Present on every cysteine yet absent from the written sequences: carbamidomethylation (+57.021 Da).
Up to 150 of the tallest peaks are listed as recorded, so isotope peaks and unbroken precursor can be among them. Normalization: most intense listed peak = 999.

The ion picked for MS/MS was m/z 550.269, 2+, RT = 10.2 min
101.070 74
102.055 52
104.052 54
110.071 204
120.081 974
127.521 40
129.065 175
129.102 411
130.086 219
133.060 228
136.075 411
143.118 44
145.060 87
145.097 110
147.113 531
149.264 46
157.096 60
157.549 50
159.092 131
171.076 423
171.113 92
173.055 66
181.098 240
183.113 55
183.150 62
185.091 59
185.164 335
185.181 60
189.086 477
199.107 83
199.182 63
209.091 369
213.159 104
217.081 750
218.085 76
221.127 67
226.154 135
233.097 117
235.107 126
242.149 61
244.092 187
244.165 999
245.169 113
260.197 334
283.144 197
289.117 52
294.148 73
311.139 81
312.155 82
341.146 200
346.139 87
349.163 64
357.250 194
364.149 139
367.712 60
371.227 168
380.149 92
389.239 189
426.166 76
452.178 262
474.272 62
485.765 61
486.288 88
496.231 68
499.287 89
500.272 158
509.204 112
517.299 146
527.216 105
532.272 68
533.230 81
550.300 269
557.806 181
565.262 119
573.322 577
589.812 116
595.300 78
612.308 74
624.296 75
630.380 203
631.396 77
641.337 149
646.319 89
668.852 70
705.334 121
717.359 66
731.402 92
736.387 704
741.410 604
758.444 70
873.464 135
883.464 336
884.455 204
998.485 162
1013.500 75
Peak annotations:
- y1 +K, 147.113
- y2 +P, 244.165
- y3 +L, 357.250
- y4 +E, 486.288
- y5 +S, 573.322
- y6 +Y, 736.387
- y7 +F, 883.464
- y8 +D, 998.485
- b2 +TD, 217.081
- b3 +F, 364.149
- b4 +Y, 527.216
- y1-H2O, 129.102
- y1-NH3, 130.086
- y2-H2O, 226.154
- b3-H2O, 346.139
- b4-H2O, 509.204
- a2, 189.086
- internal FY-CO, 283.144
- internal FY, 311.139
- internal DFY, 426.166
- immonium E, 102.055
- immonium F, 120.081
- immonium Y, 136.075
- b2 M+1, 218.085
- y2 M+1, 245.169
ID: TDFYSELPK
Probability correct: 99%
Modifications: none
Elemental formula: C51H74N10O17
Calculated monoisotopic mass: 1098.5233 Da
Neutral mass: 1098.523 Da
Stretches of unproven order: none

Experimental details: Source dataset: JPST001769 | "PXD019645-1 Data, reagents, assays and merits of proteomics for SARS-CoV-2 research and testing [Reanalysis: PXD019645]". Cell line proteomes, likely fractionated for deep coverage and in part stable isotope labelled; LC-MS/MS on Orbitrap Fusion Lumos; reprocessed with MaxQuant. Proteins were proteolysed with trypsin. Mass spectrometer used: Orbitrap Fusion Lumos.